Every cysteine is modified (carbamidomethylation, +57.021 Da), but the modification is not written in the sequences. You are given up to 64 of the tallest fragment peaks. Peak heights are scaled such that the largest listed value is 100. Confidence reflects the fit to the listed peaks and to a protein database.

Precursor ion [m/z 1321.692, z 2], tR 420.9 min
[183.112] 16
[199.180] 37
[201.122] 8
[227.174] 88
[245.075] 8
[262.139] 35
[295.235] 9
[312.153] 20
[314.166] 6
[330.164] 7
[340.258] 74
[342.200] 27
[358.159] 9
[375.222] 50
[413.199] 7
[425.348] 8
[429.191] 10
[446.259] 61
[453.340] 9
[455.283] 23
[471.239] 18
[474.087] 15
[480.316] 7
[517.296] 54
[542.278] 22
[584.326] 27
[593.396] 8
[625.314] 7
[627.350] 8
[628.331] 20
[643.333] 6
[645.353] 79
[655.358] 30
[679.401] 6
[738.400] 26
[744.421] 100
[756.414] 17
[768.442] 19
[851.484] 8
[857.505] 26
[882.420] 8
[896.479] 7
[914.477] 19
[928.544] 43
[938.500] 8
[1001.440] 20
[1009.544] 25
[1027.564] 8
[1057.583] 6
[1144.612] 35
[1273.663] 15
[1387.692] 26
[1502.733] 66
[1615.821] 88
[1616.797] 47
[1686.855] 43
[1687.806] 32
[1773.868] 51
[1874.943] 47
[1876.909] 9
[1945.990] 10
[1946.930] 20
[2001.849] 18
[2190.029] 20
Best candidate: ILLLDEATSALDNESEAIVQAALDK
Confidence: 0.99
Intensity explained: 72% | Backbone bonds with an ion: 20 of 24 | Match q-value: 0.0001 | From protein: Uncharacterized protein (TRIADDRAFT_54423, B3RRZ8) | Measured neutral mass: 2641.369 Da | Order not fixed by the main ion series: D5-A7, D24-K25
Annotation: {"a2": 199.180, "b2": 227.174, "internal DE": 245.075, "y2": 262.139, "b3": 340.258, "internal LLD": 342.200, "internal LDE": 358.159, "y3": 375.222, "a4": 425.348, "y4": 446.259, "b4": 453.340, "internal LLLD": 455.283, "y5": 517.296, "y6-H2O": 627.350, "y6-NH3": 628.331, "y6": 645.353, "b6-H2O": 679.401, "y7": 744.421, "b7": 768.442, "b8-H2O": 851.484, "y8": 857.505, "y9": 928.544, "b10-H2O": 1009.544, "b10": 1027.564, "y10": 1057.583, "y11": 1144.612, "y12": 1273.663, "y13": 1387.692, "y14": 1502.733, "y15": 1615.821, "y16": 1686.855, "y17": 1773.868, "y18": 1874.943, "y21": 2190.029}

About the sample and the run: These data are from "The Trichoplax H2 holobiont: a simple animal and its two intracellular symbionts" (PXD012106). The sample analysed here came from Trichoplax sp. H2. Sample conditions: material: whole animals. Proteolysis: trypsin. Spectra were recorded on Q Exactive using HCD fragmentation.